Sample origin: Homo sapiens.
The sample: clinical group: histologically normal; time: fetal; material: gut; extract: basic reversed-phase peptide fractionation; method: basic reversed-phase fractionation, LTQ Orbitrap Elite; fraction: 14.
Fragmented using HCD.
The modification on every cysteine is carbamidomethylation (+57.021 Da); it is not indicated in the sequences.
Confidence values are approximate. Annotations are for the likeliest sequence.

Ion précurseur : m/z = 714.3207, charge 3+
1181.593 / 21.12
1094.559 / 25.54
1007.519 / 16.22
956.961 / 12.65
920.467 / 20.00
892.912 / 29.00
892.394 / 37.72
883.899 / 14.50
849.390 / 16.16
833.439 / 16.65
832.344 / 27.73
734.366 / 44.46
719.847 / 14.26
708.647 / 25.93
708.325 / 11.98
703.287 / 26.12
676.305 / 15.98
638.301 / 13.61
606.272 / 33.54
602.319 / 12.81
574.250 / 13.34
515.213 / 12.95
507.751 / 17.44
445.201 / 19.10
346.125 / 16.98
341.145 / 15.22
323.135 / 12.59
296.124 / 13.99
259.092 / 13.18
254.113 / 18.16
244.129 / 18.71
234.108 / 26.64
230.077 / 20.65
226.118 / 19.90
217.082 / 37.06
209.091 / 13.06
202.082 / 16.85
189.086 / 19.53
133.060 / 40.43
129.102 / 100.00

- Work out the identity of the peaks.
  133.060  y1
234.108  y2
606.272  y5
734.366  y6
833.439  y7
920.467  y8
892.394  y16++
676.305  y18+++
230.077  b2
445.201  b4
574.250  b5
703.287  b6
217.082  y2-NH3
346.125  y3-NH3
341.145  b3-NH3
515.213  b9-H2O++
202.082  a2
708.647  precursor-NH3+++
244.129  internal-DK
259.092  internal-EE

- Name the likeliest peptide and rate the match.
  NDKSEEEQSSSSVKKDETN
Confidence in the match: confident, 99%